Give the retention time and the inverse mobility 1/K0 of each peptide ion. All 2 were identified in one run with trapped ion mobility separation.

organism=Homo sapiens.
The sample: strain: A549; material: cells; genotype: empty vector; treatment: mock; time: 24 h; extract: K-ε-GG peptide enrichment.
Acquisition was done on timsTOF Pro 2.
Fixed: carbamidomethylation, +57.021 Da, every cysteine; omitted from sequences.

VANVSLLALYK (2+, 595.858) RT 40.7 min; 1/K0 = 0.897
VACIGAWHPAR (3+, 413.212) RT 27.2 min; 1/K0 = 0.717